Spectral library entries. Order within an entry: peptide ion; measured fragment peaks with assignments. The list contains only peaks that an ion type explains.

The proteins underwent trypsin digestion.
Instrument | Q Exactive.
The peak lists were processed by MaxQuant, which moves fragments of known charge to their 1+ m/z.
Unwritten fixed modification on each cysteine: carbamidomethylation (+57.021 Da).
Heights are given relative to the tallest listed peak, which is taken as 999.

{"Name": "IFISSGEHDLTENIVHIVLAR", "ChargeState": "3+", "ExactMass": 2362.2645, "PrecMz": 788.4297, "mz_array": [110.07, 120.08, 175.12, 201.12, 223.15, 233.16, 246.15, 251.15, 253.09, 261.16, 350.22, 359.24, 458.31, 571.39, 708.45, 807.52, 1034.65, 1264.74, 1629.90, 1902.98, 1990.02, 2103.11, 2363.25], "intensity_array": [582, 936, 260, 140, 66, 939, 77, 75, 108, 935, 65, 144, 360, 415, 999, 463, 109, 145, 190, 230, 691, 391, 150], "annotation": ["immonium H", "immonium F", "y1+", "IS internal", "HI-CO internal", "a2+", "y2+", "HI internal", "HD internal", "b2+", "IVH internal", "y3+", "y4+", "y5+", "y6+", "y7+", "y9+", "y11+", "y14+", "y17+", "y18+", "y19+", "parent+"]}
Confidence: firm, 99%

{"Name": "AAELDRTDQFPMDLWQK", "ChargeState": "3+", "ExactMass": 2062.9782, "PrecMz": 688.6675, "mz_array": [101.07, 102.05, 115.09, 120.08, 129.10, 130.09, 143.08, 147.11, 159.09, 217.08, 258.14, 272.12, 275.17, 344.13, 457.21, 461.25, 820.40, 872.41, 917.45, 1000.47, 1119.53, 1147.53, 1679.77, 1921.89], "intensity_array": [75, 144, 326, 999, 198, 85, 320, 122, 191, 79, 134, 93, 62, 200, 107, 112, 115, 186, 614, 53, 79, 98, 76, 75], "annotation": ["immonium Q", "immonium E", "a2+", "immonium F", "y1-H2O+", "y1-NH3+", "b2+", "y1+", "immonium W", "TD internal", "y2-NH3+", "b3+", "y2+", "PMD internal", "PMDL internal", "y3+", "y6+", "b8+", "y7+", "b9+", "a10+", "b10+", "y13+", "y15+"]}
Confidence: firm, 99%

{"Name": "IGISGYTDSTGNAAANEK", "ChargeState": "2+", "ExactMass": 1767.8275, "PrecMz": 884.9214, "mz_array": [129.10, 136.07, 143.12, 147.11, 171.11, 201.12, 258.14, 276.16, 284.19, 308.12, 315.17, 353.22, 371.23, 373.17, 390.20, 461.23, 532.27, 603.31, 774.37, 875.42, 876.41, 962.45, 1077.47, 1178.51], "intensity_array": [238, 999, 352, 250, 517, 314, 916, 274, 163, 320, 252, 163, 146, 162, 559, 775, 580, 230, 708, 357, 138, 665, 655, 849], "annotation": ["y1-H2O+", "immonium Y", "a2+", "y1+", "b2+", "IS internal", "y2-H2O+", "y2+", "b3+", "SGY internal", "GISG internal", "b4-H2O+", "b4+", "y3-NH3+", "y3+", "y4+", "y5+", "y6+", "y8+", "y9+", "parent-NH3++", "y10+", "y11+", "y12+"]}
Confidence: firm, 99%

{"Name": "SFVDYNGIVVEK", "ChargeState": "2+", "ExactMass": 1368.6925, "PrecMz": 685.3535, "mz_array": [102.06, 120.08, 129.10, 130.09, 136.08, 147.11, 201.12, 207.11, 215.10, 219.15, 229.12, 235.11, 247.15, 258.14, 276.15, 285.16, 375.22, 450.16, 474.29, 644.39, 758.44, 921.51, 1036.53], "intensity_array": [54, 426, 144, 83, 196, 113, 85, 999, 39, 84, 48, 526, 74, 91, 46, 44, 66, 52, 92, 36, 54, 60, 141], "annotation": ["immonium E", "immonium F", "y1-H2O+", "y1-NH3+", "immonium Y", "y1+", "VE-CO internal", "a2+", "VD internal", "FV-CO internal", "VE internal", "b2+", "FV internal", "y2-H2O+", "y2+", "NGI internal", "y3+", "DYNG internal", "y4+", "y6+", "y7+", "y8+", "y9+"]}
Confidence: firm, 99%

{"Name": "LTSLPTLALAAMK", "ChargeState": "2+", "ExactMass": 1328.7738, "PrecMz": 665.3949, "mz_array": [104.05, 129.10, 147.11, 171.11, 181.10, 187.14, 197.13, 199.11, 215.14, 284.16, 302.17, 369.25, 383.23, 420.23, 567.35, 717.42, 915.53], "intensity_array": [110, 120, 148, 102, 81, 326, 331, 98, 307, 925, 125, 90, 128, 198, 92, 103, 999], "annotation": ["immonium M", "y1-H2O+", "y1+", "PT-CO internal", "PT-H2O internal", "a2+", "b2-H2O+", "PT internal", "b2+", "b3-H2O+", "b3+", "LALA internal", "PTLA internal", "y4+", "PTLALA internal", "y7+", "y9+"]}
Confidence: firm, 99%